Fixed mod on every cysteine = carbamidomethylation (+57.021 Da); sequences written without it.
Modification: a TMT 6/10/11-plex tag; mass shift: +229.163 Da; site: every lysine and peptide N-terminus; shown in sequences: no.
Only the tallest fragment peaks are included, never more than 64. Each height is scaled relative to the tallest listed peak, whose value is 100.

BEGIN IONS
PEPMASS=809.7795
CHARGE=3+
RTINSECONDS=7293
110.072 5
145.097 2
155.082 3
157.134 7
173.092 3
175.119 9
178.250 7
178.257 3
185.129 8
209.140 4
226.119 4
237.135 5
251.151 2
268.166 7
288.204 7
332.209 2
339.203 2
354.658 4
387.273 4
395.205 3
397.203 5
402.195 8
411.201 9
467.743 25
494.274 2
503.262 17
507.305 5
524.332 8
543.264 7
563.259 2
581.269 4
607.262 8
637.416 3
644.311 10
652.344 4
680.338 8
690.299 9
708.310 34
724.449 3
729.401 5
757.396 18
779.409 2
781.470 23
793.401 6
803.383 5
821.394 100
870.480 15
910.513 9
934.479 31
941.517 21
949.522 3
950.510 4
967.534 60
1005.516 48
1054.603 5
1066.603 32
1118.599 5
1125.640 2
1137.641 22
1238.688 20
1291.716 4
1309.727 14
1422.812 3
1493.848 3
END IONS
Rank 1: M[+15.9949]DDTIIALATAVGEGSIHVLR
Certainty: almost certain
PTMs: oxidation on M1
Elemental formula: C102[13C]4H180N27[15N]O34S
Calculated monoisotopic mass: 2426.3042 Da
Error: +5.1 ppm
Measured neutral mass: 2426.317 Da
Fragment ions: Imm-H at 110.072 | internal-AT-CO at 145.097 | internal-AT-H2O at 155.082 | internal-IA-CO at 157.134 | internal-AT at 173.092 | y1 at 175.119 | internal-IA at 185.129 | internal-HV-CO at 209.140 | internal-HV at 237.135 | internal-IH at 251.151 | y2 at 288.204 | y3 at 387.273 | internal-GSIH at 395.205 | y4-NH3 at 507.305 | y4 at 524.332 | b3-CH4SO at 543.264 | b3 at 607.262 | y5 at 637.416 | b4-CH4SO at 644.311 | b4-H2O at 690.299 | b4 at 708.310 | y6 at 724.449 | b5-CH4SO at 757.396 | y7 at 781.470 | a5 at 793.401 | b5-H2O at 803.383 | b5 at 821.394 | b6-CH4SO at 870.480 | y8 at 910.513 | b6 at 934.479 | b7-CH4SO at 941.517 | y9-H2O at 949.522 | y9-NH3 at 950.510 | y9 at 967.534 | b7 at 1005.516 | b8-CH4SO at 1054.603 | y10 at 1066.603 | b8 at 1118.599 | b9-CH4SO at 1125.640 | y11 at 1137.641 | y12 at 1238.688 | y13-H2O at 1291.716 | y13 at 1309.727 | y14 at 1422.812 | y15 at 1493.848

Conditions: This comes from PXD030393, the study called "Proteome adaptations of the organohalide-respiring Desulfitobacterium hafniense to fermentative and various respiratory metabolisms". The sample was prepared from Desulfitobacterium hafniense DCB-2. Conditions of this sample: strain: DCB-2; material: cells; extract: OFF-Gel peptide fraction; fraction: 02. The protease used was trypsin. Instrument: Orbitrap Fusion Lumos; fragmentation: HCD.